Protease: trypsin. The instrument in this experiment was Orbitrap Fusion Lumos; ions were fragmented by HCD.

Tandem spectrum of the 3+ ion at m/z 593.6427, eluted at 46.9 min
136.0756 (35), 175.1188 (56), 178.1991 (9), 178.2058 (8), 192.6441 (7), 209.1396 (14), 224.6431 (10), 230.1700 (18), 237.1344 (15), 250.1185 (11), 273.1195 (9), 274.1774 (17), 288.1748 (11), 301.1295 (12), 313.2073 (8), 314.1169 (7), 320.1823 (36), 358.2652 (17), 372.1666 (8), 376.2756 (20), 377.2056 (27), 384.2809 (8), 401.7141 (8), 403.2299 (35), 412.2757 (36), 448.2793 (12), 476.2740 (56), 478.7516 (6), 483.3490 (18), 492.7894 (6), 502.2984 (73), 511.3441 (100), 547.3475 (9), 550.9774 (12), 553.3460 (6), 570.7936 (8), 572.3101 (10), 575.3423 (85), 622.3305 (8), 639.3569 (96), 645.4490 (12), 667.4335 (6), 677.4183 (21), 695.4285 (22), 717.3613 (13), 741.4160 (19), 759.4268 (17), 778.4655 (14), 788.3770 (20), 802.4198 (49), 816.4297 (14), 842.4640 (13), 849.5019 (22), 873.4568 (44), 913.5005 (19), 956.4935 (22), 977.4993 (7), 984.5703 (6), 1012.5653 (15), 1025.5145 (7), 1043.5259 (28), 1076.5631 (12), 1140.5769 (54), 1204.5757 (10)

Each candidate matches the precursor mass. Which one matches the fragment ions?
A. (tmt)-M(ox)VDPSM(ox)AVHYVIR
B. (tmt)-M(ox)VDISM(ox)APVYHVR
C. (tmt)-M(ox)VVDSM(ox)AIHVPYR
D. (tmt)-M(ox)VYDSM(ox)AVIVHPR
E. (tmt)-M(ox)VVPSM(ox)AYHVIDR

E

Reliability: confident
Peaks accounted for: 136.0756 imm. Y, 175.1188 y1, 209.1396 internal HV-CO, 230.1700 intact tag, 237.1344 internal HV, 273.1195 y2-NH3, 301.1295 internal YH, 320.1823 y5++, 372.1666 internal AYH, 377.2056 b1, 401.7141 y6++, 403.2299 y3, 412.2757 b2-CH4SO, 448.2793 a2, 476.2740 b2, 502.2984 y4, 511.3441 b3-CH4SO, 547.3475 a3, 572.3101 precursor-CH4SO+++, 575.3423 b3, 622.3305 y5-NH3, 639.3569 y5, 695.4285 b5-CH4SO, 741.4160 b5-H2O, 759.4268 b5, 802.4198 y6, 842.4640 b6-CH4SO, 873.4568 y7, 913.5005 b7-CH4SO, 956.4935 y8-CH4SO, 977.4993 b7, 1043.5259 y9-CH4SO, 1076.5631 b8-CH4SO, 1140.5769 y10-CH4SO, 1204.5757 y10